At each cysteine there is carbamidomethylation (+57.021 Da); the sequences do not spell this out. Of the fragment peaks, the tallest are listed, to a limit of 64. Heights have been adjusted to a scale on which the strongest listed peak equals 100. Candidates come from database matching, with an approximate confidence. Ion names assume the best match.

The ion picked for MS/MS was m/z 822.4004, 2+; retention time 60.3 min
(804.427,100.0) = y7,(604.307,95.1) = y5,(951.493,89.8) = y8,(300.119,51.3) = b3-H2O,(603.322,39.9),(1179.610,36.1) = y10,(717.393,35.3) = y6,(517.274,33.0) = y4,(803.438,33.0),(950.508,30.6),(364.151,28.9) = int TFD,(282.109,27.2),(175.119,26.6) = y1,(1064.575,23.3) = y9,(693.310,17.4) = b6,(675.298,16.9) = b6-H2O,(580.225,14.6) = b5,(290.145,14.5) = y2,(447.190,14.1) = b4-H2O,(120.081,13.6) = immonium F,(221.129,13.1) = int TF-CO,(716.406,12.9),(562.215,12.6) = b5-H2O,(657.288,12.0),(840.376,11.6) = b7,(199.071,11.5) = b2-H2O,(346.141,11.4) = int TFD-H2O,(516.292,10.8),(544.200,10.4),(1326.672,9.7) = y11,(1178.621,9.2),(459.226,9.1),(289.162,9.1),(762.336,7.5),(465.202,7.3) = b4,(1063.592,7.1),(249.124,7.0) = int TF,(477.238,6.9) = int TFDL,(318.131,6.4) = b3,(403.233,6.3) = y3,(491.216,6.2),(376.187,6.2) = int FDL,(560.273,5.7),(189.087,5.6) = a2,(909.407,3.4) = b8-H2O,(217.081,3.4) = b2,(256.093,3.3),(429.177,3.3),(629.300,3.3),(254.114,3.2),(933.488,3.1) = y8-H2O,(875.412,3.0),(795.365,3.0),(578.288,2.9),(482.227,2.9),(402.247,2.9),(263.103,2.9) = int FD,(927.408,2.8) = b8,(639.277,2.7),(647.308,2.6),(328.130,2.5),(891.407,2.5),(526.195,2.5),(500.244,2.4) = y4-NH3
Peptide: DTTFDLFSISNIN(+0.98)R
Certainty: likely
Could also be: DTTFDLFSISN(+0.98)INR, long shot
Same sequence; the site is what is uncertain.
Precursor neutral mass: 1642.786 Da

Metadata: Species of origin: Homo sapiens. Cleaved with trypsin. Fragmentation | HCD.